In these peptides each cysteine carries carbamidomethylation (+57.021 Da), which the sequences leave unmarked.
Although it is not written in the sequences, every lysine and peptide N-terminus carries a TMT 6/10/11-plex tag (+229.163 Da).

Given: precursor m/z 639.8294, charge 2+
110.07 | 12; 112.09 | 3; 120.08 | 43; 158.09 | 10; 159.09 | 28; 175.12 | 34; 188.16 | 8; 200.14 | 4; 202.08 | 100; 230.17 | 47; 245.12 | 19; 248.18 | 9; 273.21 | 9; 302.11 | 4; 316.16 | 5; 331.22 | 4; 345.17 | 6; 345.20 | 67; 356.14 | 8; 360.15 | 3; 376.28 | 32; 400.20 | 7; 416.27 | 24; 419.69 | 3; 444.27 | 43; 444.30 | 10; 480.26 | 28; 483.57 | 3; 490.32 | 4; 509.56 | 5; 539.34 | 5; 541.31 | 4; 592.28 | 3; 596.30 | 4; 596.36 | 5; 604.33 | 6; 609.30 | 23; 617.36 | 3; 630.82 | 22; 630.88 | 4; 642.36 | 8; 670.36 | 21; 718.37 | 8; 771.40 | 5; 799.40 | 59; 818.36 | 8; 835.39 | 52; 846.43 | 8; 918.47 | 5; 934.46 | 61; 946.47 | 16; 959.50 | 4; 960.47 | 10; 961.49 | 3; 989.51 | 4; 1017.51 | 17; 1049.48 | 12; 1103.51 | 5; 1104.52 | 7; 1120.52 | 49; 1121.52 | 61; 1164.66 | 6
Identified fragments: 175.12 y1 +R, 480.26 y4 +FAS, 609.30 y5 +E, 835.39 y7 +PE, 934.46 y8 +V, 345.20 b1 +D, 444.27 b2 +V, 541.31 b3 +P, 670.36 b4 +E, 799.40 b5 +E, 946.47 b6 +F, 1017.51 b7 +A, 158.09 y1-NH3, 245.12 y2-NH3, 316.16 y3-NH3, 818.36 y7-NH3, 416.27 a2, 642.36 a4, 771.40 a5, 918.47 a6, 989.51 a7, 630.82 precursor-H2O^2, 356.14 int PEE, 112.09 immonium R-NH3, 120.08 immonium F, 230.17 intact tag
Peptide matches:
  DVPEEFASR (99%)
PTMs: only the fixed ones; Monoisotopic mass: 1277.6455 Da; Precursor mass error: -1.0 ppm; Bonds covered: 8 of 8; Neutral mass: 1277.644 Da; Peptide ends: one end was not made by the enzyme; Order taken from the database: none

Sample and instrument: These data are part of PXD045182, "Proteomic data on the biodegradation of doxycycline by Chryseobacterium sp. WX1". Sample: Chryseobacterium sp. P567. Sample conditions: strain: WX1; material: cells; time: 24 h; medium: doxycycline degradation medium. Protein digestion was performed with trypsin. Recorded with HCD fragmentation (instrument: Orbitrap Exploris 480).